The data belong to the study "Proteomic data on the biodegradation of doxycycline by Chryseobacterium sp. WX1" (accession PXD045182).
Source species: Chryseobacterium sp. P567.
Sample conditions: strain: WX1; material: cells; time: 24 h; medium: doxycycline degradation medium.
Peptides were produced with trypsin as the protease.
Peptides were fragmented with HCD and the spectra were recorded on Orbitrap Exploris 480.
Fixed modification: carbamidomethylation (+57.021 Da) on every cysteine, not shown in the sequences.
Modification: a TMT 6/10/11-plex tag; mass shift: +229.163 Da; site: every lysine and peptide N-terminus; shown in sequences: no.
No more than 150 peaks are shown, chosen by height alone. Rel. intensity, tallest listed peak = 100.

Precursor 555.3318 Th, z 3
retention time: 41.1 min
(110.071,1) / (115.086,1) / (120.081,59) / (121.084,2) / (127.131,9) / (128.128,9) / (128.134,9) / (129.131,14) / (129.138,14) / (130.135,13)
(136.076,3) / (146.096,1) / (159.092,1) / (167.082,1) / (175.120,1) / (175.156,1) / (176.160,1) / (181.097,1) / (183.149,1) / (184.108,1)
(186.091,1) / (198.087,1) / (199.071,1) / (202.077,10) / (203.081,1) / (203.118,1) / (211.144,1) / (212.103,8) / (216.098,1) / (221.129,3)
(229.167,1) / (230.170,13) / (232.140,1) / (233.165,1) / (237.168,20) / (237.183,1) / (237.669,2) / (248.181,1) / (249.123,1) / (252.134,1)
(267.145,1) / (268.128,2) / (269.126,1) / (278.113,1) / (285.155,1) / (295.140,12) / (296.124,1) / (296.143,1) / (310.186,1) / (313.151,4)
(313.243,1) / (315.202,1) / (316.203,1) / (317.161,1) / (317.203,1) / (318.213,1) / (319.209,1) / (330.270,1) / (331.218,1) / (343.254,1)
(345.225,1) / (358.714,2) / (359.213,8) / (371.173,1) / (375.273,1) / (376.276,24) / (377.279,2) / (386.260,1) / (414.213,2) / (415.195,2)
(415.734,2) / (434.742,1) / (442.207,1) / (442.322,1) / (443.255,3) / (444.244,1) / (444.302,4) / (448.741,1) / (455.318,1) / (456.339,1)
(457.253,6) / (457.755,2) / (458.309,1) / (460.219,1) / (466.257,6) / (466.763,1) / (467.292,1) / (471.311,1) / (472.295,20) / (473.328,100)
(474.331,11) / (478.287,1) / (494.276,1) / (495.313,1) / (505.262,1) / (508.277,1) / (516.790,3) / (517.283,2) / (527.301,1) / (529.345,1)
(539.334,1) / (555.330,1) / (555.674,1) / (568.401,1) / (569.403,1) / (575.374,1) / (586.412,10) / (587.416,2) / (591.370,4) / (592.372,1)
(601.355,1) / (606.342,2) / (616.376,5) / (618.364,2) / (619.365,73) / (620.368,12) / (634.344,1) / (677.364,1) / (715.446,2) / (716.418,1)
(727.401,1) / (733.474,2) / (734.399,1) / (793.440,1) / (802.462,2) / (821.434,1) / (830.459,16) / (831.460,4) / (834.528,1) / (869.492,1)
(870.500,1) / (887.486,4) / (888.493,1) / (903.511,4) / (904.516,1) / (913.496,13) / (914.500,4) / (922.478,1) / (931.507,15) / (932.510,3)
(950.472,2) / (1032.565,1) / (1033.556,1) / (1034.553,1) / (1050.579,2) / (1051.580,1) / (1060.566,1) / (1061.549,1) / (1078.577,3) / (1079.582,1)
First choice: EIFPNTFLPK
Probability correct: 0.99
Also possible: nothing close
Modified residues: only the fixed ones
Chemical formula: C75[13C]8H128N14[15N]2O19
Monoisotopic mass: 1662.9751 Da
From protein: Ribonuclease Z (rnz, A0A411DLG1)
Location: 288-297
Measured neutral mass: 1662.974 Da
Residues whose order the peaks leave open: none
Peak labels:
m/z 376.28: y1
m/z 473.33: y2
m/z 237.17: y2++
m/z 586.41: y3
m/z 733.47: y4
m/z 834.53: y5
m/z 359.21: b1
m/z 472.30: b2
m/z 619.37: b3
m/z 716.42: b4
m/z 830.46: b5
m/z 931.51: b6
m/z 1078.58: b7
m/z 455.32: y2-H2O
m/z 568.40: y3-H2O
m/z 601.36: b3-H2O
m/z 913.50: b6-H2O
m/z 1060.57: b7-H2O
m/z 1061.55: b7-NH3
m/z 331.22: a1
m/z 444.30: a2
m/z 591.37: a3
m/z 802.46: a5
m/z 903.51: a6
m/z 1050.58: a7
m/z 555.33: parent+++
m/z 183.15: internal LP-CO
m/z 184.11: internal PN-CO
m/z 198.09: internal NT-H2O
m/z 211.14: internal LP
m/z 212.10: internal PN
m/z 216.10: internal NT
m/z 221.13: internal TF-CO
m/z 249.12: internal TF
m/z 295.14: internal PNT-H2O
m/z 313.15: internal PNT
m/z 460.22: internal FPNT
m/z 120.08: F immonium
m/z 230.17: whole tag
m/z 127.13: reporter
m/z 128.13: reporter
m/z 128.13: reporter
m/z 129.13: reporter
m/z 129.14: reporter
m/z 130.14: reporter
m/z 121.08: F immonium isotope
m/z 237.67: y2++ isotope
m/z 296.14: internal PNT-H2O isotope
m/z 377.28: y1 isotope
m/z 474.33: y2 isotope
m/z 587.42: y3 isotope
m/z 592.37: a3 isotope
m/z 620.37: b3 isotope
m/z 831.46: b5 isotope
m/z 904.52: a6 isotope
m/z 914.50: b6-H2O isotope
m/z 932.51: b6 isotope
m/z 1051.58: a7 isotope
m/z 1079.58: b7 isotope